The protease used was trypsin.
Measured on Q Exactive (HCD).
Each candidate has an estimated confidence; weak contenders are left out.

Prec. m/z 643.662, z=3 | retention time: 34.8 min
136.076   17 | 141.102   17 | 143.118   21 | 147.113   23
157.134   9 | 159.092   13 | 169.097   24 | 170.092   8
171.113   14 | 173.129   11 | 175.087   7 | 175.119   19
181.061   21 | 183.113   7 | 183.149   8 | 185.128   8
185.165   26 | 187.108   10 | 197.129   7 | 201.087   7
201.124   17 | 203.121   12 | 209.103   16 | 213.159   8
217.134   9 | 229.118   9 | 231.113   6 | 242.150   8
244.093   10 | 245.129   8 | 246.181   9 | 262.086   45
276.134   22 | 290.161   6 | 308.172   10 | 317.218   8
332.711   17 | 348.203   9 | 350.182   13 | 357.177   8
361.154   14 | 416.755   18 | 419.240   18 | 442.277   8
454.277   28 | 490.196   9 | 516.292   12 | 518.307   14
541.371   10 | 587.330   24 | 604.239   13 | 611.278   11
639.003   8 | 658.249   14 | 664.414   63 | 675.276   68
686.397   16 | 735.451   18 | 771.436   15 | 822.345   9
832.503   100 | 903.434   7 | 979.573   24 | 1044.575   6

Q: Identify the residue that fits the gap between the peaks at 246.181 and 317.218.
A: The gap equals 71.037 and corresponds to alanine (A), which has a residue mass of 71.037.

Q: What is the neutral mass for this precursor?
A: The neutral mass is 1927.964 Da, from (m/z − 1.00728) × 3.

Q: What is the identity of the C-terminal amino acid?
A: Lysine [K].

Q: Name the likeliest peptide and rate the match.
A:
- NM(ox)VENAFQFPAPIHAVK (prob. 0.99)

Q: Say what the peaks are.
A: 147.113 [y1]; 246.181 [y2]; 317.218 [y3]; 454.277 [y4]; 664.414 [y6]; 332.711 [y6^2]; 735.451 [y7]; 832.503 [y8]; 416.755 [y8^2]; 979.573 [y9]; 262.086 [b2]; 361.154 [b3]; 490.196 [b4]; 604.239 [b5]; 675.276 [b6]; 822.345 [b7]; 611.278 [b6-CH4SO]; 658.249 [b6-NH3]; 141.102 [int PA-CO]; 143.118 [int AV-CO]; 169.097 [int PA]; 171.113 [int AV]; 201.124 [int VE-CO]; 209.103 [int HA]; 217.134 [int FP-CO]; 229.118 [int VE]; 244.093 [int EN]; 245.129 [int FP]; 276.134 [int FQ]; 308.172 [int HAV]; 348.203 [int PIH]; 419.240 [int APIH]; 516.292 [int PAPIH]; 518.307 [int PIHAV]; 587.330 [int PAPIHA]

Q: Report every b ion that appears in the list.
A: b2, b3, b4, b5, b6 and b7.

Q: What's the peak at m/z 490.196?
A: m/z 490.196, ion b4, the first 4 residues (NMVE), charge 1+.

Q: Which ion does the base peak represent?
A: You are looking at y8 at m/z 832.503, which corresponds to the last 8 residues (PAPIHAVK), charge 1+.